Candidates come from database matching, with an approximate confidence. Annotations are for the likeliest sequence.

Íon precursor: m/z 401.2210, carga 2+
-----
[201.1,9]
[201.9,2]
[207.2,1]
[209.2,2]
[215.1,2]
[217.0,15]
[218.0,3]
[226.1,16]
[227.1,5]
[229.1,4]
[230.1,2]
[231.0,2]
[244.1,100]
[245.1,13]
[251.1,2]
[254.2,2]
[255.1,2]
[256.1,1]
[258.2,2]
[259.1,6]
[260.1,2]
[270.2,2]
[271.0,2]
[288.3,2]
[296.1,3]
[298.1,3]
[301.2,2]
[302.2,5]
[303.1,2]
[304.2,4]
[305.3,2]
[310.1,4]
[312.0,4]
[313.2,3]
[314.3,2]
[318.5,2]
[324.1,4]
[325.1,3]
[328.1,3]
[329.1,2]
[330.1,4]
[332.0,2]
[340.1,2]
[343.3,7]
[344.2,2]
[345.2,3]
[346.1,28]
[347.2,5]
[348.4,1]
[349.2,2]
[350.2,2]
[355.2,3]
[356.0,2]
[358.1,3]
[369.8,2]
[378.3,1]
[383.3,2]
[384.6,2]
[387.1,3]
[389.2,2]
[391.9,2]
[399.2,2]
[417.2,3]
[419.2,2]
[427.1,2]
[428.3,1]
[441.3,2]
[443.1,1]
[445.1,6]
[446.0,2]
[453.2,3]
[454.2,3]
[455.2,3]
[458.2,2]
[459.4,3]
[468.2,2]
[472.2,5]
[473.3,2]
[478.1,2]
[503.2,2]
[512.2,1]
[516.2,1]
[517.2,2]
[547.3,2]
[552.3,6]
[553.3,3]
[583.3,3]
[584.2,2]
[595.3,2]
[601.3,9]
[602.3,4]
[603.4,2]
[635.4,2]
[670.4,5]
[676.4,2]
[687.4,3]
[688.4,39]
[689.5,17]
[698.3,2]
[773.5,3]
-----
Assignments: 201.1: b2 | 226.1: y2-H2O | 244.1: y2 | 302.2: a3 | 312.0: b3-H2O | 330.1: b3 | 343.3: y3 | 454.2: y4-H2O | 455.2: y4-NH3 | 472.2: y4 | 583.3: y5-H2O | 584.2: y5-H2O isotope | 601.3: y5 | 602.3: y5 isotope | 688.4: y6 | 689.5: y6 isotope
Plausible peptides:
  LSEEVPK | 0.98
Theoretical neutral mass: 800.4280 Da; Explained intensity: 48%; Bonds covered: 5 of 6; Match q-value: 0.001; Protein: Syntaxin-71 (SYP71, Q9SF29); Location: 80-86; Observed mass: 800.427 Da; Order not shown by the fragments: P6-K7

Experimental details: Sampled organism(s): Arabidopsis thaliana. Conditions of this sample: genotype: DCS5 overexpression (YFP tag); treatment: immunoprecipitation bait DCS5 (YFP tag). Digestion enzyme: trypsin. MS2 spectra: HCD, acquired on Orbitrap Fusion. The fragment scans are low resolution (about ±0.5 m/z).